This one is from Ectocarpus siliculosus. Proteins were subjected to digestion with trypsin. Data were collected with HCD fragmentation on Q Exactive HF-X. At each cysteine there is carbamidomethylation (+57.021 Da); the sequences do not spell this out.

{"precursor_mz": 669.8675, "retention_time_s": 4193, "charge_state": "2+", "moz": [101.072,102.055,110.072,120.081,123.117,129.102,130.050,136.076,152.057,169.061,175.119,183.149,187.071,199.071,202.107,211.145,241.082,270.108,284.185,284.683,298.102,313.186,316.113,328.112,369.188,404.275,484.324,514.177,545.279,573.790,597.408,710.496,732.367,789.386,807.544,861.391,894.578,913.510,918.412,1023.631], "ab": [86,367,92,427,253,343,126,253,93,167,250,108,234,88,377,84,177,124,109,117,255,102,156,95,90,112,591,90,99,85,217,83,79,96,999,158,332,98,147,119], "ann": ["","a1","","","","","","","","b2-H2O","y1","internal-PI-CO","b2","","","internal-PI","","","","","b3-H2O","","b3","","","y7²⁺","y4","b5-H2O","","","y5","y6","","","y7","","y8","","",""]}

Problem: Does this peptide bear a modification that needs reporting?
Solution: No reportable modification.

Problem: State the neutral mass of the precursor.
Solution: The m/z less the proton mass (1.00728), all multiplied by 2, is 1337.720 Da.

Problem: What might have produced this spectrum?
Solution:
1. EGEESPILPVLR (0.99)

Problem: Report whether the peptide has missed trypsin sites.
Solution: Count: 0.